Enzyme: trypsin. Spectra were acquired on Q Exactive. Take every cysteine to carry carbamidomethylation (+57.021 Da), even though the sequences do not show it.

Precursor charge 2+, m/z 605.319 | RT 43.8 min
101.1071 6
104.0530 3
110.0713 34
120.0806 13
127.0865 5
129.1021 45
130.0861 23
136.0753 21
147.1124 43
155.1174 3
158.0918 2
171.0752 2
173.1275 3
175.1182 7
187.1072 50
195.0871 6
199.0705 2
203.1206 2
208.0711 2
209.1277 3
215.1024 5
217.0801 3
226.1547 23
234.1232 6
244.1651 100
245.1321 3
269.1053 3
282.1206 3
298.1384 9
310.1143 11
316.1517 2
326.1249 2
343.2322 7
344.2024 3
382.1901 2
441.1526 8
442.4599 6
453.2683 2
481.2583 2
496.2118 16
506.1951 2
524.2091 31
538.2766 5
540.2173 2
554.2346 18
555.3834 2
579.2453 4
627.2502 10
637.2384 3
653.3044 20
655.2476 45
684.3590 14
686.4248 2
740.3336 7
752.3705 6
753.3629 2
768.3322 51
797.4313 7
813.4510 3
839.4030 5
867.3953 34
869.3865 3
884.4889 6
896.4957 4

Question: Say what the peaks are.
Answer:
y1 +K 147.1124
y2 +P 244.1651
y3 +V 343.2322
y5 +LV 555.3834
y6 +M 686.4248
b2 +DV 215.1024
b5 +DGH 524.2091
b6 +M 655.2476
b7 +L 768.3322
b8 +V 867.3953
y1-18 129.1021
y1-17 130.0861
y2-18 226.1547
b5-18 506.1951
b6-18 637.2384
a2 187.1072
a5 496.2118
a6 627.2502
a7 740.3336
a8 839.4030
GH internal 195.0871
ML internal 245.1321
HM internal 269.1053
DGH internal 310.1143
GHM internal 326.1249
HML internal 382.1901
DGHM internal 441.1526
HMLV internal 481.2583
imm(K) 101.1071
imm(M) 104.0530
imm(H) 110.0713

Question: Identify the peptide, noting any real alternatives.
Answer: DVDGHMLVVPK, 99%

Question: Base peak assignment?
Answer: m/z 244.1651 represents y2, namely the last 2 residues (PK), charge 1+.

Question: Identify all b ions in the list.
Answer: b2, b5, b6, b7 and b8.